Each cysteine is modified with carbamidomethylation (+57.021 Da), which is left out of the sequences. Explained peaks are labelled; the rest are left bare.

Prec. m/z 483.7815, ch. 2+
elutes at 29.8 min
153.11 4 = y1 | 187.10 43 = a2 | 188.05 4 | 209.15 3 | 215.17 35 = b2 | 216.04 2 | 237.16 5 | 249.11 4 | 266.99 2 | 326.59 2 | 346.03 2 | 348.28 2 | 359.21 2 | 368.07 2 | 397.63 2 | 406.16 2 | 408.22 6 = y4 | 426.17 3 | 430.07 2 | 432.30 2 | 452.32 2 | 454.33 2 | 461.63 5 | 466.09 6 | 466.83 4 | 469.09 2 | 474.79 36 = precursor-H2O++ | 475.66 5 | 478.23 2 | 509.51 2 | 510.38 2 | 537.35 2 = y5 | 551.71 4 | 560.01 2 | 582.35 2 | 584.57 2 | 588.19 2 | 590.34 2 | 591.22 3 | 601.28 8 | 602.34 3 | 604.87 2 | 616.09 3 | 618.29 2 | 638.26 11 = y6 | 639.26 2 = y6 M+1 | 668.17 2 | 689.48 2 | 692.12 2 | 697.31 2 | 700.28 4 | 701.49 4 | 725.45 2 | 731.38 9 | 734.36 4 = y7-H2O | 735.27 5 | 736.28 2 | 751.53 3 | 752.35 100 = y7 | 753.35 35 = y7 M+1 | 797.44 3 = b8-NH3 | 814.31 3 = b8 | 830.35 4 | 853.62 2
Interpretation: TLNTEGVVK(+6) (0.99)
Theoretical neutral mass: 965.5489 Da; Mass error: -0.5 ppm; Matched intensity: 66%; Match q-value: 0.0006; Precursor neutral mass: 965.548 Da; Order not fixed by the main ion series: T1-L2, G6-V8

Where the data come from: Species: Mus musculus. Experimental condition: treatment: pulsed SILAC heavy lysine diet. The protease here was trypsin. Fragmentation technique: CID. MS2 resolution: low (0.5 m/z tolerance).